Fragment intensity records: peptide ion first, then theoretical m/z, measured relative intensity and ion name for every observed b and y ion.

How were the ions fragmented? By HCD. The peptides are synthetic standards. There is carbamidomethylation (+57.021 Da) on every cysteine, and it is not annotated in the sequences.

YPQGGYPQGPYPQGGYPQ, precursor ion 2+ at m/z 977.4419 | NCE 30
147.08 10 (y1)
244.13 100 (y2)
261.12 2 (b2)
407.19 4 (y3)
503.22 1 (b5)
666.29 4 (b6)
746.35 2 (y7)
891.40 6 (b8)
948.42 4 (b9)
1006.46 1 (y9)
1045.47 1 (b10)
1208.54 2 (b11)
1451.66 5 (y13)
1710.75 12 (b16)

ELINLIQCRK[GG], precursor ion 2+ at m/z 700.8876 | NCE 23
243.13 35 (b2)
261.16 27 (y1)
356.22 22 (b3)
417.26 11 (y2)
470.26 25 (b4)
523.28 27 (y7++)
577.29 33 (y3)
579.82 44 (y8++)
583.34 42 (b5)
696.43 18 (b6)
705.35 100 (y4)
818.43 82 (y5)
931.51 16 (y6)
1045.56 56 (y7)

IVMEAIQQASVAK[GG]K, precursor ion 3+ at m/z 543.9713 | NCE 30
147.11 20 (y1)
213.16 51 (b2)
344.20 6 (b3)
389.25 26 (y2)
423.25 5 (y7++)
460.29 55 (y3)
473.24 12 (b4)
487.27 11 (y8++)
543.82 15 (y9++)
544.28 66 (b5)
559.36 28 (y4)
579.34 4 (y10++)
643.86 4 (y11++)
646.39 100 (y5)
657.36 22 (b6)
709.38 31 (y12++)
717.43 74 (y6)
758.91 9 (y13++)
785.42 10 (b7)
845.48 45 (y7)
973.54 36 (y8)
1086.63 9 (y9)
1157.66 8 (y10)

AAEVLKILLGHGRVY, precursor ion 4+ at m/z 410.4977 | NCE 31
143.08 32 (b2)
182.08 7 (y1)
230.12 1 (y6+++)
272.12 13 (b3)
281.15 2 (y2)
316.17 68 (y5++)
343.21 3 (y9+++)
344.68 41 (y6++)
371.19 5 (b4)
385.90 8 (y10+++)
401.22 35 (y7++)
423.60 15 (y11+++)
437.25 3 (y3)
456.62 32 (y12+++)
457.76 39 (y8++)
484.28 2 (b5)
494.27 76 (y4)
499.64 29 (y13+++)
514.31 52 (y9++)
523.32 68 (y14+++)
578.35 86 (y10++)
631.33 33 (y5)
634.90 63 (y11++)
684.43 34 (y12++)
688.35 100 (y6)
725.46 2 (b7)
748.95 7 (y13++)
801.44 44 (y7)
914.52 33 (y8)
1027.60 18 (y9)
1155.70 2 (y10)

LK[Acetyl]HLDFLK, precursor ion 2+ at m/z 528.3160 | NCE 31
147.11 46 (y1)
260.20 14 (y2)
284.20 42 (b2)
325.19 3 (b5++)
386.72 30 (y6++)
398.72 4 (b6++)
407.27 22 (y3)
421.26 21 (b3)
471.77 45 (y7++)
522.29 18 (y4)
534.34 6 (b4)
635.38 26 (y5)
649.37 22 (b5)
772.44 100 (y6)
796.44 43 (b6)
909.52 16 (b7)
942.54 9 (y7)

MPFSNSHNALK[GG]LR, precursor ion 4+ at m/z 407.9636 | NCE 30
175.12 58 (y1)
229.10 6 (b2)
288.20 100 (y2)
376.17 9 (b3)
401.17 5 (b7++)
458.19 30 (b8++)
483.29 32 (y7++)
493.71 25 (b9++)
499.94 26 (y12+++)
526.80 26 (y8++)
530.34 67 (y3)
583.82 13 (y9++)
627.34 80 (y10++)
643.42 44 (y4)
700.87 77 (y11++)
714.46 57 (y5)
828.51 63 (y6)
965.56 8 (y7)
1052.60 9 (y8)

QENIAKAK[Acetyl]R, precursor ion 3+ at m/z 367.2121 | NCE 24
175.12 9 (y1)
208.63 5 (y3++)
258.11 2 (b2)
272.68 35 (y4++)
308.20 100 (y5++)
345.22 22 (y2)
364.74 36 (y6++)
372.15 1 (b3)
416.26 86 (y3)
421.76 48 (y7++)
486.29 26 (y8++)
544.36 45 (y4)
615.39 33 (y5)